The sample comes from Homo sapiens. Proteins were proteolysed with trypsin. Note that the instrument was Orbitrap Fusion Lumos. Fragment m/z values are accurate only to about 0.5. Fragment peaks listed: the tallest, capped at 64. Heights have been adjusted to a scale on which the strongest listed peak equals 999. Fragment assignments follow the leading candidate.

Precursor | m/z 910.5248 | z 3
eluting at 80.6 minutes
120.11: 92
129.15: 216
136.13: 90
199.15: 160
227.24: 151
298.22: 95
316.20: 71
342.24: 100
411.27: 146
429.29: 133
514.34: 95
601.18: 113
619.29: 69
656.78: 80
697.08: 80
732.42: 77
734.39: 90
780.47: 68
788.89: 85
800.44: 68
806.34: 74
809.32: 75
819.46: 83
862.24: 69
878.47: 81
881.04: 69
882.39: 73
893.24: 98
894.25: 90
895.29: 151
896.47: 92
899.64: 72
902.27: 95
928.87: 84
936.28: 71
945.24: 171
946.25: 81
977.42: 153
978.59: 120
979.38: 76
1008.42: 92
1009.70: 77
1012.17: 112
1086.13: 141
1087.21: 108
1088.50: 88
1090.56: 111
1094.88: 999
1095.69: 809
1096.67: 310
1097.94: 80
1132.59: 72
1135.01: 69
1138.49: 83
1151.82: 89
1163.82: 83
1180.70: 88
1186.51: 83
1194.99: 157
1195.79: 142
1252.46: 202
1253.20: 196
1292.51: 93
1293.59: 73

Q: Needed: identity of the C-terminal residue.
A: Lysine [K].

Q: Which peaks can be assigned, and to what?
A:
| m/z | ion |
|---|---|
| 129.15 | y1-H2O |
| 136.13 | immonium Y |
| 199.15 | a2 |
| 227.24 | b2 |
| 316.20 | y2-NH3 |
| 342.24 | b3 |
| 411.27 | b4-H2O |
| 429.29 | b4 |
| 514.34 | y4-H2O or a5 |
| 619.29 | y5 |
| 732.42 | y6 |
| 878.47 | y7-NH3 |
| 936.28 | y16-H2O(2+) |
| 945.24 | y16(2+) |
| 1008.42 | y8 |
| 1094.88 | y19(2+) |
| 1135.01 | b21(2+) |
| 1194.99 | y21(2+) |
| 1252.46 | y22(2+) |
| 1292.51 | b23(2+) |

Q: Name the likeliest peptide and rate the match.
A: LLDSLPSDTRLVLLNAIYLSAKWK
Confidence: firm, 99%
Other possibilities: nothing close

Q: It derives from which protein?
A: Plasma protease C1 inhibitor (SERPING1, P05155), residues 277 to 300.

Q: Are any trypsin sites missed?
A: 2 found, after R10 and K22.

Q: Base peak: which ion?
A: The ion at m/z 1094.88 is y19(2+), corresponding to the last 19 residues (PSDTRLVLLNAIYLSAKWK), charge 2+.

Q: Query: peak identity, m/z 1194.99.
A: The peak at m/z 1194.99 comes from y21(2+), that is, the last 21 residues (SLPSDTRLVLLNAIYLSAKWK), charge 2+.